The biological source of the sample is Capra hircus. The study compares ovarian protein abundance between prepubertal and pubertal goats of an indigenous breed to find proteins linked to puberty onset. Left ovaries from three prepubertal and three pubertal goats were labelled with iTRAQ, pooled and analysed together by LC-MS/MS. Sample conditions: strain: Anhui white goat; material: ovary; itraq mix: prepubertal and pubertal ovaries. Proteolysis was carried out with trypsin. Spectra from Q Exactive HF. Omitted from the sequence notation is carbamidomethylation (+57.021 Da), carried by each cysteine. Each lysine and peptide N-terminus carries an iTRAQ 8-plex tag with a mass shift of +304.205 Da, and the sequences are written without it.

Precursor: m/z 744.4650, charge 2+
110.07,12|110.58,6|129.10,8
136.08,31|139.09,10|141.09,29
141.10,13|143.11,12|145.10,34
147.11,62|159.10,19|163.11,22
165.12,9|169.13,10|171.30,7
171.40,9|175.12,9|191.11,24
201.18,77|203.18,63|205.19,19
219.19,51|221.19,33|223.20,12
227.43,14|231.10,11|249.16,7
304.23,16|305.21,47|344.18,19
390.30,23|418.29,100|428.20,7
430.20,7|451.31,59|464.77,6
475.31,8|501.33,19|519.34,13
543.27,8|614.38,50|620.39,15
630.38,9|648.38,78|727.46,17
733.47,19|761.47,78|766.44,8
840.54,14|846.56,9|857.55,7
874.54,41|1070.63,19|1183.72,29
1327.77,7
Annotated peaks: 451.31 = y1 +K, 614.38 = y2 +Y, 727.46 = y3 +L, 840.54 = y4 +L, 1070.63 = y6 +TE, 418.29 = b1 +I, 519.34 = b2 +T, 648.38 = b3 +E, 761.47 = b4 +L, 874.54 = b5 +L, 501.33 = b2-H2O, 390.30 = a1, 620.39 = a3, 733.47 = a4, 846.56 = a5, 231.10 = internal-TE, 136.08 = immonium Y, 305.21 = cleaved tag
Possible sequences:
1. ITELLYK | very high, 99%
Mods: only the fixed ones
Precursor mass error: -4.4 ppm
Share of listed intensity explained: 48%
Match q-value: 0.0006
Protein: Leucine-rich PPR motif-containing protein, mitochondrial (LRPPRC, A0A452FEX5)
Residues: 561-567
Neutral mass: 1486.915 Da
Residues the ladder does not order: none